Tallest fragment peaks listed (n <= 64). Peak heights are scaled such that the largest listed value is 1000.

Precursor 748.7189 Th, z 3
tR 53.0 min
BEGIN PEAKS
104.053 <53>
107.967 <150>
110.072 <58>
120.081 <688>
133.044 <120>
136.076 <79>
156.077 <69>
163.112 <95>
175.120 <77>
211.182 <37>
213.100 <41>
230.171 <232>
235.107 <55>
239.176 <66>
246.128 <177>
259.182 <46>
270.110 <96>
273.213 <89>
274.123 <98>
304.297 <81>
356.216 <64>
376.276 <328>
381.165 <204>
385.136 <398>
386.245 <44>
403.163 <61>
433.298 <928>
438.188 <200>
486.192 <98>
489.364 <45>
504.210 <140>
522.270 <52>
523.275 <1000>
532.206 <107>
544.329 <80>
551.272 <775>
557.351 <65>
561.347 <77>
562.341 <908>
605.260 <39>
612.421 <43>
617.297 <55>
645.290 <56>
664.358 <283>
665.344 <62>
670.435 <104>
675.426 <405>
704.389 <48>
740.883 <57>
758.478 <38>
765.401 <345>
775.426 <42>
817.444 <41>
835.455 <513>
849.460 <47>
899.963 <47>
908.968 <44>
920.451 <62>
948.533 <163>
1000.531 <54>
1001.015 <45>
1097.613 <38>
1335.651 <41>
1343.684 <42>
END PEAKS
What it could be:
  (tmt)-C(triox)GILTPGDDFLC(cam)LEGK(tmt) - highly likely
Mods: a TMT 6/10/11-plex tag on the N-terminus, trioxidation on C1, carbamidomethylation on C12 and a TMT 6/10/11-plex tag on K16
Calculated monoisotopic mass: 2243.1220 Da
Matched intensity: 77%
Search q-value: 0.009
Precursor neutral mass: 2243.135 Da
Residues the ladder does not order: P6-F10
Fragment annotation:
BEGIN PEAKS
104.053 <53> [?]
107.967 <150> [?]
110.072 <58> [?]
120.081 <688> [imm F]
133.044 <120> [imm C(cam)]
136.076 <79> [?]
156.077 <69> [?]
163.112 <95> [?]
175.120 <77> [?]
211.182 <37> [?]
213.100 <41> [?]
230.171 <232> [whole tag]
235.107 <55> [?]
239.176 <66> [?]
246.128 <177> [internal LC(cam)-CO]
259.182 <46> [?]
270.110 <96> [internal PGD]
273.213 <89> [?]
274.123 <98> [internal LC(cam)]
304.297 <81> [?]
356.216 <64> [?]
376.276 <328> [y1]
381.165 <204> [b1]
385.136 <398> [internal PGDD]
386.245 <44> [?]
403.163 <61> [internal C(cam)LE]
433.298 <928> [y2]
438.188 <200> [b2]
486.192 <98> [?]
489.364 <45> [?]
504.210 <140> [?]
522.270 <52> [?]
523.275 <1000> [a3]
532.206 <107> [internal PGDDF]
544.329 <80> [y3-H2O]
551.272 <775> [b3]
557.351 <65> [?]
561.347 <77> [?]
562.341 <908> [y3]
605.260 <39> [?]
612.421 <43> [?]
617.297 <55> [?]
645.290 <56> [internal PGDDFL]
664.358 <283> [b4]
665.344 <62> [?]
670.435 <104> [?]
675.426 <405> [y4]
704.389 <48> [?]
740.883 <57> [?]
758.478 <38> [?]
765.401 <345> [b5]
775.426 <42> [?]
817.444 <41> [y5-H2O]
835.455 <513> [y5]
849.460 <47> [?]
899.963 <47> [?]
908.968 <44> [?]
920.451 <62> [?]
948.533 <163> [y6]
1000.531 <54> [?]
1001.015 <45> [?]
1097.613 <38> [?]
1335.651 <41> [?]
1343.684 <42> [?]
END PEAKS

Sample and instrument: The origin of the sample is Rattus norvegicus. Recorded for this sample: material: adenohypophysis; multiplexed conditions: negative control and GnRH (gonadorelin) treated. Protein digestion was performed with trypsin. The spectra come from Q Exactive HF, and fragmentation was by HCD.